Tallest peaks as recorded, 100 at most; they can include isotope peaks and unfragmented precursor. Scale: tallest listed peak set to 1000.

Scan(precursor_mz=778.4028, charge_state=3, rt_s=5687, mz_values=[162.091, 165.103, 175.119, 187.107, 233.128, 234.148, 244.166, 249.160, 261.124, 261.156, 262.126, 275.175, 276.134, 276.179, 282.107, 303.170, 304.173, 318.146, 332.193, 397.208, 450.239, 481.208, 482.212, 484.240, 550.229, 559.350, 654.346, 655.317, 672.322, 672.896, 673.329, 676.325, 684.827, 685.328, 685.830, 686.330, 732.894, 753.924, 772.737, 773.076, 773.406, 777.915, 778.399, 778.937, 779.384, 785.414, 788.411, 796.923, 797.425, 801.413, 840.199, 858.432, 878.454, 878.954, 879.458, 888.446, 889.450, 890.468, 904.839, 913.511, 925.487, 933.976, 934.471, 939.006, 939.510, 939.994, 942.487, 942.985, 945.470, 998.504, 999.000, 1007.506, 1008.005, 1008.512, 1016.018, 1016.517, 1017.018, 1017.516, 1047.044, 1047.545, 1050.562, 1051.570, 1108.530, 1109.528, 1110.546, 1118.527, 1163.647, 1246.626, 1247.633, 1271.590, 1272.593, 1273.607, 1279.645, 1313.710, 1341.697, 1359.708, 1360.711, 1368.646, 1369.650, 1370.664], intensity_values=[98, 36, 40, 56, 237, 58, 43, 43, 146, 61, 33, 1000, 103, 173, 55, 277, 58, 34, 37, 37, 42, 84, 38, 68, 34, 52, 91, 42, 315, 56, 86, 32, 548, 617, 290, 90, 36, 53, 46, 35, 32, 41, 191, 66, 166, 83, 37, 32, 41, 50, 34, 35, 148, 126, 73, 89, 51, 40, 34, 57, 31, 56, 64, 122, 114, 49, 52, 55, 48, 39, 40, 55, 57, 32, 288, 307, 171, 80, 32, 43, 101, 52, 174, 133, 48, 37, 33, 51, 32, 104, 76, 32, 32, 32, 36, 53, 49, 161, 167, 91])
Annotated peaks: 275.175 is a2+ | 1016.517 is y17++ iso1 | 1016.018 is y17++ | 303.170 is b2+ | 778.399 is p+++ | 276.179 is a2+ iso1 | 1017.018 is y17++ iso2 | 878.454 is y15++ | 878.954 is y15++ iso1 | 1050.562 is y9+ | 162.091 is a1+ | 785.414 is y7+ | 1017.516 is y17++ iso3 | 879.458 is y15++ iso2 | 934.471 is y16-NH3++ iso1 | 261.156 is y2+ | 304.173 is b2+ iso1 | 1008.005 is y17-NH3++ iso1 | 913.511 is y8+ | 933.976 is y16-NH3++ | 942.985 is y16++ iso1 | 1007.506 is y17-NH3++ | 1051.570 is y9+ iso1 | 942.487 is y16++ | 450.239 is b3+ | 797.425 is y14++ iso1 | 788.411 is y14-NH3++ | 332.193 is y3+ | 732.894 is y13++ | 1163.647 is y10+ | 1008.512 is y17-NH3++ iso2 | 796.923 is y14++
Assignment: (+26)-YIFQYQSDVIHKIPNEANK
Estimated probability: 0.85
Alternatives: something else 0.15
Calculated mass: 2332.1852 Da
Share of listed intensity explained: 40%
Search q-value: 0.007
From protein: Vitellogenin (NEMVEDRAFT_v1g205229, A7S177)
Protein positions: 22-40
Measured neutral mass: 2332.187 Da

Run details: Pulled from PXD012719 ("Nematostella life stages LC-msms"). Species: Nematostella vectensis. Protease: trypsin. Instrument: Q Exactive, HCD.